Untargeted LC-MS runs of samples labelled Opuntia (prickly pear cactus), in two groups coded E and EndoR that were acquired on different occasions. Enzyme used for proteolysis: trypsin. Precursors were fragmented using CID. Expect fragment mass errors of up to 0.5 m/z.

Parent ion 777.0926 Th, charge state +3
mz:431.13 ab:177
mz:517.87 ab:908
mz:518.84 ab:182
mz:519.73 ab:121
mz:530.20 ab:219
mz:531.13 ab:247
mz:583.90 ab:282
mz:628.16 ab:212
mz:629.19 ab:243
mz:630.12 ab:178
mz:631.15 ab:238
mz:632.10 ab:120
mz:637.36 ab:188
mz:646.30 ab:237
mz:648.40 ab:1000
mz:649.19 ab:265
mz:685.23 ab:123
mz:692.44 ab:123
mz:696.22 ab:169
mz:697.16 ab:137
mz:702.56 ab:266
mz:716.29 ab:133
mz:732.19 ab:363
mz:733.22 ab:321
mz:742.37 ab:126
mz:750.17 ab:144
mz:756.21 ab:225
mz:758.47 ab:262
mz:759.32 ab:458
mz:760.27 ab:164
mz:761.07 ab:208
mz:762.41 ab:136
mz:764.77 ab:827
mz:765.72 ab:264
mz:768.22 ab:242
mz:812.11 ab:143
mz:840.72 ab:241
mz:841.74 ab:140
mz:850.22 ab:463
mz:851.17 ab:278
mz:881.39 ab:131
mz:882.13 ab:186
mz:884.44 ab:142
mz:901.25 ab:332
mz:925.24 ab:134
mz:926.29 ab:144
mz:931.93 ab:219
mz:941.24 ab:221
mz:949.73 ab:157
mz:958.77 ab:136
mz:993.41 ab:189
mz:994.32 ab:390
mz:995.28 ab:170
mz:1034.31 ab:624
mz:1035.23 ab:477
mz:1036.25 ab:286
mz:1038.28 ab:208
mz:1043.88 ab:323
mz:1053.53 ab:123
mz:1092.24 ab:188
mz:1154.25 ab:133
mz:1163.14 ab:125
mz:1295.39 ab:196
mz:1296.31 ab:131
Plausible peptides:
#1 ALKEELQLLQEPGSYVGEVVK [99%]
Mods: none
Chemical formula: C105H173N25O34
Theoretical neutral mass: 2328.2577 Da
Error: -0.7 ppm
Explained intensity: 28%
Backbone bonds with an ion: 8 of 20
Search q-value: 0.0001
Neutral mass: 2328.256 Da
Stretches of unproven order: A1-Q7, P12-Y15, G17-E18
Peak annotations: y10++ at 517.87, y5+ at 531.13, b10++ at 583.90, y12++ at 646.30, b11++ at 648.40, y14++ at 759.32, b15++ at 850.22, b18++ at 993.41, y10+ or b19-NH3++ at 1034.31, b20++ at 1092.24